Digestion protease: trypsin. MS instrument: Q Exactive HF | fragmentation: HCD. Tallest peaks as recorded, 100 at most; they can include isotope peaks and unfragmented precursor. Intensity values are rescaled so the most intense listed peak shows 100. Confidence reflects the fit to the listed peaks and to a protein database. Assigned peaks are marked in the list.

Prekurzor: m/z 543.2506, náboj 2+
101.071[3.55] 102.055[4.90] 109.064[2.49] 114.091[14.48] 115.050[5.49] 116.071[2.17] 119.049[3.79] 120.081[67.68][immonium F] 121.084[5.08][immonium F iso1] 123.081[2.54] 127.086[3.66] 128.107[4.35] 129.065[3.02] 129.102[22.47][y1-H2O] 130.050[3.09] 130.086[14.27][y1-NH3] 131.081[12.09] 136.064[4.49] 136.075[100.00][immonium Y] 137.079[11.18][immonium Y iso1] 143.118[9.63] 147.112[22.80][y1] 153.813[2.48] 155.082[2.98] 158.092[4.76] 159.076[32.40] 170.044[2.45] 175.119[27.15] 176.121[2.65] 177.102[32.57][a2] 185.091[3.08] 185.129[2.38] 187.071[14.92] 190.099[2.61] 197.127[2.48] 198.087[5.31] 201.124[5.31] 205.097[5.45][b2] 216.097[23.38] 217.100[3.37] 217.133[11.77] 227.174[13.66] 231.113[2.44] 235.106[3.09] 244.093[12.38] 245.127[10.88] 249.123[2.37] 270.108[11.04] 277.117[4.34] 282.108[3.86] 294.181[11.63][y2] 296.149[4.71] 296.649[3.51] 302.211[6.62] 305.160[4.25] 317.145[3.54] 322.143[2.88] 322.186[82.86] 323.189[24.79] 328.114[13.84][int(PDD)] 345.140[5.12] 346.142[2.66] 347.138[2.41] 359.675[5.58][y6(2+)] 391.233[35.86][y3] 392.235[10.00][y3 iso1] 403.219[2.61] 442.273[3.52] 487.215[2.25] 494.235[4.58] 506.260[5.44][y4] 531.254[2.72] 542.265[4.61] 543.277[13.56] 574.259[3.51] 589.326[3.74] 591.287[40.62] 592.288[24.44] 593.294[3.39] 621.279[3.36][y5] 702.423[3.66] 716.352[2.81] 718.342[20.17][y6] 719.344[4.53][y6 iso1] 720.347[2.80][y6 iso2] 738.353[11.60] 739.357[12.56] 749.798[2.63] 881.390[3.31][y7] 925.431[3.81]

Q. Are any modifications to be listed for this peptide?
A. None.

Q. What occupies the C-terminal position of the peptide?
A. Lysine (K).

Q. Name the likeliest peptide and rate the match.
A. GFYPDDPFK, probability 99%

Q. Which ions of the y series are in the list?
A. y1, y2, y3, y4, y5, y6 and y7.

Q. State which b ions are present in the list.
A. b2.

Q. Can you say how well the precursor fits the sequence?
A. The error is +0.1 ppm relative to the theoretical m/z of 543.2506.

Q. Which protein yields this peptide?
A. PPM-type phosphatase domain-containing protein (PTTT1_LOCUS14062, A0A8J9TI54), residues 13 to 21.